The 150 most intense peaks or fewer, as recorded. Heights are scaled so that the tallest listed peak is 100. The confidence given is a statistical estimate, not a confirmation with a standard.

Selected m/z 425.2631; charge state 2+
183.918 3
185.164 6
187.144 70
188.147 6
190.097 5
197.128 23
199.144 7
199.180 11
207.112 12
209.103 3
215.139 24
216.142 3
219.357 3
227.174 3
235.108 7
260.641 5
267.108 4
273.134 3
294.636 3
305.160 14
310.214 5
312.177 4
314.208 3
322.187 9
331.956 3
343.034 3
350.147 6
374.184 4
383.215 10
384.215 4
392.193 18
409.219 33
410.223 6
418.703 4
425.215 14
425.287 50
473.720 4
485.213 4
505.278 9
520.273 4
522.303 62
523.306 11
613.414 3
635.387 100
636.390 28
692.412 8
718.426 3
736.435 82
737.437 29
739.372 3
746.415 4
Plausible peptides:
1. ITLLSFR	99%
Mods: none; Precursor error: -0.4 ppm; Matched intensity: 77%; Backbone bonds with an ion: 5 of 6; Protein: Translocation and assembly module TamB C-terminal domain-containing protein (CT0208, Q8KFW2); Organism: Chlorobaculum tepidum; Order not shown by the fragments: F6-R7
Annotation:
322.187  y2
409.219  y3
522.303  y4
635.387  y5
736.435  y6
215.139  b2
305.160  y2-NH3
392.193  y3-NH3
505.278  y4-NH3
718.426  y6-H2O
197.128  b2-H2O
310.214  b3-H2O
187.144  a2
199.180  internal LL-CO
207.112  internal SF-CO
227.174  internal LL
235.108  internal SF
314.208  internal LLS
188.147  a2 iso1
216.142  b2 iso1
410.223  y3 iso1
523.306  y4 iso1
636.390  y5 iso1
737.437  y6 iso1

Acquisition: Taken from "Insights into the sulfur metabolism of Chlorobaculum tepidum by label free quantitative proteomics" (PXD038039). Taxonomy: Chlorobaculum tepidum TLS. The sample: material: whole cell lysate; time: 40 hours post incubation. Digestion: trypsin. MS/MS fragmentation: HCD.